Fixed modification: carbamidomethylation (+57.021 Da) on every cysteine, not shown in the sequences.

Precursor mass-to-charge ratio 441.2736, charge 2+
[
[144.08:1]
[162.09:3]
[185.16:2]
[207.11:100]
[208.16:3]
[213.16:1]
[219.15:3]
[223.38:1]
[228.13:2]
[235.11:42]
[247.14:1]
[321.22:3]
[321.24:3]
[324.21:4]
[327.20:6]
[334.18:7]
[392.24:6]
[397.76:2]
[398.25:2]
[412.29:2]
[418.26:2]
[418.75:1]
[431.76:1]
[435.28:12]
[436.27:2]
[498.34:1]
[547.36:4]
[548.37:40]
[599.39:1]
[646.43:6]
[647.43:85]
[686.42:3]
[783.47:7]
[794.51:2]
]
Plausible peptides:
  SFVLNLGK[Label:2H(4)]: high, 99%
Modifications: a SILAC label on K8
Calculated mass: 880.5320 Da
Bond coverage: 6 of 7
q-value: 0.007
Precursor neutral mass: 880.533 Da
Peaks accounted for: internal VL-CO = 185.16; a2 = 207.11; y2 = 208.16; internal VL = 213.16; internal FV-CO = 219.15; internal LN = 228.13; b2 = 235.11; internal FV = 247.14; y3 = 321.24; internal VLN = 327.20; b3 = 334.18; y7^2 = 397.76; y4-NH3 = 418.26; y4 = 435.28; y5 = 548.37; y6 = 647.43; y7 = 794.51

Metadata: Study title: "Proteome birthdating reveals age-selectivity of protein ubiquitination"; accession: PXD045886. Material from Homo sapiens was analysed. The study develops proteome birthdating, which barcodes proteins by their time of synthesis with NeuCode isotopic lysine labels, to measure turnover and the age distribution of ubiquitinated proteins in human cells. These two runs are vehicle (DMSO) treated replicates. Conditions of this sample: treatment: vehicle (DMSO). Peptides were produced with trypsin as the protease. Spectra were recorded on Orbitrap Fusion Lumos using HCD fragmentation.